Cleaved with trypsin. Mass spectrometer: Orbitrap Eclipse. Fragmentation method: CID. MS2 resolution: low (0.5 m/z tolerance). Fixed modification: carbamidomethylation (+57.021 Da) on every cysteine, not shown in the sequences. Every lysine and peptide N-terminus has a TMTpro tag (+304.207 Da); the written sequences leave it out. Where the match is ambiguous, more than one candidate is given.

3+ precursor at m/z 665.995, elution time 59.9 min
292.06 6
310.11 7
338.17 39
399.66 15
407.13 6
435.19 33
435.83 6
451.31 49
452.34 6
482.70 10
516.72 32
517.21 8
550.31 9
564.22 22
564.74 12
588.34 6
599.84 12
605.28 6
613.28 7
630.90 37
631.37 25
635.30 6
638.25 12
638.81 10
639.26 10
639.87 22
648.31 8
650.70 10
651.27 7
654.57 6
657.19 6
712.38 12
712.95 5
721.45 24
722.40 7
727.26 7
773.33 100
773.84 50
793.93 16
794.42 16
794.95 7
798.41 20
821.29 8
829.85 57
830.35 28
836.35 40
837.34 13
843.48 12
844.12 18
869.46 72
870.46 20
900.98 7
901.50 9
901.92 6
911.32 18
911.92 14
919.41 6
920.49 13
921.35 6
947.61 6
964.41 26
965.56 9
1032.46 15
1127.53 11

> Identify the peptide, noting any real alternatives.
GSDYAAYQDGNVIYR, confident, 99%

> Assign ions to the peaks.
773.33 (b12²⁺), 869.46 (b6), 829.85 (b13²⁺), 451.31 (y3), 836.35 (y7), 338.17 (y2), 435.19 (b6²⁺), 516.72 (b7²⁺), 964.41 (y8), 721.45 (y6), 798.41 (b5), 870.46 (b6+i), 911.32 (b14²⁺), 1032.46 (b7), 837.34 (y7+i), 564.74 (y9²⁺), 638.25 (b9²⁺), 599.84 (y10²⁺), 1127.53 (y9), 482.70 (y8²⁺), 550.31 (y4), 965.56 (y8+i), 727.26 (b4), 722.40 (y6+i), 452.34 (y3+i), 635.30 (y11²⁺)

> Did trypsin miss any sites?
No missed sites.

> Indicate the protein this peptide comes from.
Putative restriction endonuclease domain-containing protein (KY5_3333c, A0A291Q9G7), residues 72 to 86.

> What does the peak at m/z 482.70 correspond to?
m/z 482.70 is identified as y8²⁺, representing the last 8 residues (QDGNVIYR), charge 2+.

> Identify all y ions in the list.
y2, y3, y4, y6, y7, y8, y9, y10 and y11.